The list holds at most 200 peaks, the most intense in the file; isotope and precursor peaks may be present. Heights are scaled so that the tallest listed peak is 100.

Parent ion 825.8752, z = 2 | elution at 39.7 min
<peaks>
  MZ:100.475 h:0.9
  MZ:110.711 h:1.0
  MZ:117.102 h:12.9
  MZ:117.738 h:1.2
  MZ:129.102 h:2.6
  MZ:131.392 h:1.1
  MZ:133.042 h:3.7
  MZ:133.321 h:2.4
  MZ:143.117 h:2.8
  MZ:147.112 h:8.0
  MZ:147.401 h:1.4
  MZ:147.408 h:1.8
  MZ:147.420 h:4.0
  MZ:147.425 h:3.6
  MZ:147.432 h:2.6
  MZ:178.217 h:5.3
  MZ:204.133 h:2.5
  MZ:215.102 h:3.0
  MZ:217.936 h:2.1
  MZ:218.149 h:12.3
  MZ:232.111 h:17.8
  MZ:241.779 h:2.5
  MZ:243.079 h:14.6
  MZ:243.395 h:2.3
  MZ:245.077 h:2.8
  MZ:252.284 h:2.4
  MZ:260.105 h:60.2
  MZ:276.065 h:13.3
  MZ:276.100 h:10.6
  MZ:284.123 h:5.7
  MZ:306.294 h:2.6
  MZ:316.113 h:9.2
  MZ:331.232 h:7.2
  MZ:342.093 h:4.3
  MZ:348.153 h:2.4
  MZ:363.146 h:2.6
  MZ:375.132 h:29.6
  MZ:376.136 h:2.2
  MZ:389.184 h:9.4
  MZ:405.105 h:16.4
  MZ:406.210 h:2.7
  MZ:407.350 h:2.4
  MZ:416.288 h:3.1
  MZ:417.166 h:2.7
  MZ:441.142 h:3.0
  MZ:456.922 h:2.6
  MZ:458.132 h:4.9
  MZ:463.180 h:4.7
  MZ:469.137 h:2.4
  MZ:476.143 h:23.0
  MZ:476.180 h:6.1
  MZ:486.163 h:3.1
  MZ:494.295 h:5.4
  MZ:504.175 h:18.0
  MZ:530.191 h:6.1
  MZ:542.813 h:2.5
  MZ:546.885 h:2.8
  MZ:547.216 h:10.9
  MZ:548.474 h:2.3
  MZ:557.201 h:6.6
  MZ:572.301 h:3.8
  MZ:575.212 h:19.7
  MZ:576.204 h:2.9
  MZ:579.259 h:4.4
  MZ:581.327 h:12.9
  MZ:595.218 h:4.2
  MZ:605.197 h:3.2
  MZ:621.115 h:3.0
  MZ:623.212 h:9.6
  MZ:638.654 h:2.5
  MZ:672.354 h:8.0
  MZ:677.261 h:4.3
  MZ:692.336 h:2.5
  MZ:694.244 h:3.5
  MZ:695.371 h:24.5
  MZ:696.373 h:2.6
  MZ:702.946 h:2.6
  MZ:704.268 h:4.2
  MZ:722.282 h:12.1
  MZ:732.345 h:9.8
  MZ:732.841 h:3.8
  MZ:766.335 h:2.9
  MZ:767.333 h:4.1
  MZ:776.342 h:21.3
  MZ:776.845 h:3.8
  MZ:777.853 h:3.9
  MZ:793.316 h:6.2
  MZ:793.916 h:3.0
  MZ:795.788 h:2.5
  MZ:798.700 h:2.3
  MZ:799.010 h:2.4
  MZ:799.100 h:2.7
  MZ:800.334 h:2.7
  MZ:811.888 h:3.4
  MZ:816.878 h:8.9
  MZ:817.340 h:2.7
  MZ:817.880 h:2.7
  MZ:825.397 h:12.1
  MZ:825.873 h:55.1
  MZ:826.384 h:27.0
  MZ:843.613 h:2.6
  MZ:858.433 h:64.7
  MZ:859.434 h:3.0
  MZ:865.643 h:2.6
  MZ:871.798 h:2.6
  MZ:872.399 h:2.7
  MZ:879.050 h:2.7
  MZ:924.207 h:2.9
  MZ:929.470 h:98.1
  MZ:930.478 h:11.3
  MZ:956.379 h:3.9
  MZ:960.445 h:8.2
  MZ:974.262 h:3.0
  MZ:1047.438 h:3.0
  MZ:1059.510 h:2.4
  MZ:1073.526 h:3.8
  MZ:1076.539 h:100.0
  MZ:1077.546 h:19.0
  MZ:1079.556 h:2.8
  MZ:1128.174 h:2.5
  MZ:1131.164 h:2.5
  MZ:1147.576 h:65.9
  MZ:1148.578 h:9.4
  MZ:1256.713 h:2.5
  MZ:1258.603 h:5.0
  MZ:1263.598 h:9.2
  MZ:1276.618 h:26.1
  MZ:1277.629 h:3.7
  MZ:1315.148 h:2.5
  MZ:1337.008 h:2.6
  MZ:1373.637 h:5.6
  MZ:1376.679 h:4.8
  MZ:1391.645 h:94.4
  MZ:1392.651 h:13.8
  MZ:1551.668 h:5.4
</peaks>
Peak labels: 129.10: y1-H2O+, 133.04: imm. C(cam), 147.11: y1+, 218.15: y2+, 232.11: a2+, 245.08: internal DE, 260.11: b2+, 276.07: internal C[Carbamidomethyl]D, 316.11: internal DEA, 331.23: y3+, 348.15: internal EAF, 375.13: b3+, 376.14: b3+ iso1, 405.11: internal C[Carbamidomethyl]DE, 463.18: internal DEAF, 476.14: internal C[Carbamidomethyl]DEA, 476.18: a4+, 486.16: b4-H2O+, 494.30: y4+, 504.18: b4+, 547.22: a5+, 557.20: b5-H2O+, 575.21: b5+, 581.33: y5+, 695.37: y6+, 696.37: y6+ iso1, 704.27: b6-H2O+, 722.28: b6+, 767.33: y13-H2O++, 776.34: y13++, 776.85: y13++ iso1, 793.32: b7+, 816.88: precursor-H2O++, 825.87: precursor++, 858.43: y7+, 859.43: y7+ iso1, 929.47: y8+, 930.48: y8+ iso1, 956.38: b8+, 1059.51: y9-NH3+, 1076.54: y9+, 1077.55: y9+ iso1, 1147.58: y10+, 1148.58: y10+ iso1, 1258.60: y11-H2O+, 1276.62: y11+, 1277.63: y11+ iso1, 1373.64: y12-H2O+, 1391.65: y12+, 1392.65: y12+ iso1, 1551.67: y13+
First choice: VC[Carbamidomethyl]DEAFAYNSYLAK
Confidence: near certain
Other possibilities: -
PTMs: carbamidomethylation on C2
Precursor error: -2.2 ppm
Backbone bonds with an ion: 13 of 13
Neutral mass: 1649.736 Da
Stretches of unproven order: none

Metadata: Conditions of this sample: run type: standard. Fragmentation: HCD. The sample consists of synthetic peptides.